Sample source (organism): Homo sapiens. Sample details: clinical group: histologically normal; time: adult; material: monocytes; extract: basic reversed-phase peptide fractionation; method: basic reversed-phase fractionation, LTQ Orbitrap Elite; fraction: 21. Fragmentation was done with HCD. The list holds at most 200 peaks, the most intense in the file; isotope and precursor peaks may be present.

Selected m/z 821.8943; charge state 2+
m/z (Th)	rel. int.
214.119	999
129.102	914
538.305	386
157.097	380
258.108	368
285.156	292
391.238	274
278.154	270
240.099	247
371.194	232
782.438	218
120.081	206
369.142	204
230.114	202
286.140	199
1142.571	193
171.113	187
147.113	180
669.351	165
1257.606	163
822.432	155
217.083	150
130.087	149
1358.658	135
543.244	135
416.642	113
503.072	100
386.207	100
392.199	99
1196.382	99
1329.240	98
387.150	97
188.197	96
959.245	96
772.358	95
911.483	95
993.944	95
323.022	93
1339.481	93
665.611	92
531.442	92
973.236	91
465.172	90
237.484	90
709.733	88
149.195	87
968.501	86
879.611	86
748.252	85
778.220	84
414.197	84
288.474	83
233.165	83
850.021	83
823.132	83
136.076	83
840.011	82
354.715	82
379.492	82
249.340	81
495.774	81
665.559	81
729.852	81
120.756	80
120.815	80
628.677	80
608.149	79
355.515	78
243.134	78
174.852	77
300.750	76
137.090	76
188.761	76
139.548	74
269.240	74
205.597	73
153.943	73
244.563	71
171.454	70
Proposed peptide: [+43.0058]-IGATDSSGELMFLMK
Reliability: 0.99
Other contenders: nothing close
Mods: carbamylation on the N-terminus | Monoisotopic mass: 1641.7742 Da | Bonds covered: 13 of 14 | Neutral mass: 1641.774 Da | Order not shown by the fragments: none
Fragment matches:
120.081: imm F
129.102: a1
130.087: y1-NH3
147.113: y1
157.097: b1
214.119: b2
217.083: internal TD
230.114: internal GAT
243.134: internal EL
278.154: y2
285.156: b3
386.207: b4
391.238: y3
538.305: y4
669.351: y5
782.438: y6
911.483: y7
968.501: y8
1142.571: y10
1257.606: y11
1358.658: y12